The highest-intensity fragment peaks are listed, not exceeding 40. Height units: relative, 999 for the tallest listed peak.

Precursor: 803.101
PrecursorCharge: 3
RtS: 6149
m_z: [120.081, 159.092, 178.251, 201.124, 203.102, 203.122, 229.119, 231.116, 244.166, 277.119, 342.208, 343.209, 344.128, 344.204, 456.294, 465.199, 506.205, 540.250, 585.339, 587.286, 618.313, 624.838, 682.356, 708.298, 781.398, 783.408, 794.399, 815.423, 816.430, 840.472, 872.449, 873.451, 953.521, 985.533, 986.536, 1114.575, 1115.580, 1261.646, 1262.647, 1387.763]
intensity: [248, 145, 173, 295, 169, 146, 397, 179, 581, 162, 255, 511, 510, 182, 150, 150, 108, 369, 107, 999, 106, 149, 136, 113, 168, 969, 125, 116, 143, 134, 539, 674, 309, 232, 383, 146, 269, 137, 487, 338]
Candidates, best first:
  VMLVQSPAGHPAVAEQLYDLLR | 0.60
Measured neutral mass: 2406.281 Da
What each peak is: 203.122 is a2, 231.116 is b2, 344.204 is b3, 1387.763 is y12
Likely co-fragmented peptide: DLIFEIGTEEIPAR, charge 2, m/z 801.92; its peaks: 229.119 is b2, 343.209 is y3, 456.294 is y4, 585.339 is y5, 618.313 is b5, 815.423 is y7, 872.449 is y8, 985.533 is y9, 1114.575 is y10, 1261.646 is y11

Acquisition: Material from Moorella thermoacetica ATCC 39073 was analysed. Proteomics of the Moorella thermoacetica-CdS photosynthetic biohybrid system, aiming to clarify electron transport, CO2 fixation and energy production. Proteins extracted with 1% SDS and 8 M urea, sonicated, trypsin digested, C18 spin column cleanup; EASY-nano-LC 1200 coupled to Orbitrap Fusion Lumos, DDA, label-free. Recorded for this sample: strain: ATCC 39073. The protease used was trypsin. Run on Orbitrap Fusion Lumos, fragmented with HCD.